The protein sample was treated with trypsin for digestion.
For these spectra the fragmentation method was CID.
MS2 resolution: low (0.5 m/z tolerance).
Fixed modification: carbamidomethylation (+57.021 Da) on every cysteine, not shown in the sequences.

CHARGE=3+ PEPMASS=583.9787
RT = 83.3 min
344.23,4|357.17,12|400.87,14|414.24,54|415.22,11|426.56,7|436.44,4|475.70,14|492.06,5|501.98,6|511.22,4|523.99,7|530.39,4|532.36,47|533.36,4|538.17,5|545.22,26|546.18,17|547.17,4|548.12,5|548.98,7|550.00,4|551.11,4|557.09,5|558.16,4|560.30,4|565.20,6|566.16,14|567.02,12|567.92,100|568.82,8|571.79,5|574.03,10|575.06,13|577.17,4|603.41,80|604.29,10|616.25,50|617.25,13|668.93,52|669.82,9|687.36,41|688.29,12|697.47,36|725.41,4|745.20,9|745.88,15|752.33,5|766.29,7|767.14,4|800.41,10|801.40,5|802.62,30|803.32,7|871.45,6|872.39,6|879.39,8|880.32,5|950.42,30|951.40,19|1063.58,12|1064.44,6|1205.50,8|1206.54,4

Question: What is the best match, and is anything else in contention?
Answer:
#1 FIFDQDIAIAAMGPIK: 99%

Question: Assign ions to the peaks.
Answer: y7²⁺ = 344.23; y3 = 357.17; y8²⁺ = 400.87; y4 = 414.24; y4 isotope = 415.22; y9²⁺ = 436.44; b8²⁺ = 475.70; b9²⁺ = 532.36; y5 = 545.22; b10²⁺ = 567.92; b11²⁺ = 603.41; y6 = 616.25; y6 isotope = 617.25; b12²⁺ = 668.93; y7 = 687.36; y7 isotope = 688.29; b13²⁺ = 697.47; y14²⁺ = 745.20; b6 = 766.29; b6 isotope = 767.14; y8 = 800.41; y8 isotope = 801.40; b15²⁺ = 802.62; y9 = 871.45; b7 = 879.39; b7 isotope = 880.32; b8 = 950.42; b8 isotope = 951.40; b9 = 1063.58; b9 isotope = 1064.44; b11 = 1205.50; b11 isotope = 1206.54

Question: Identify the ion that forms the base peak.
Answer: m/z 567.92 is assigned as b10²⁺, that is, the first 10 residues (FIFDQDIAIA), charge 2+.

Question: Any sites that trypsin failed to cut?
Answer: Missed cleavages: none.

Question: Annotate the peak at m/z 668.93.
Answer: That's b12²⁺ at m/z 668.93, in other words the first 12 residues (FIFDQDIAIAAM), charge 2+.

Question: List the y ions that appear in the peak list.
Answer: y3, y4, y5, y6, y7, y8, y9 and y14.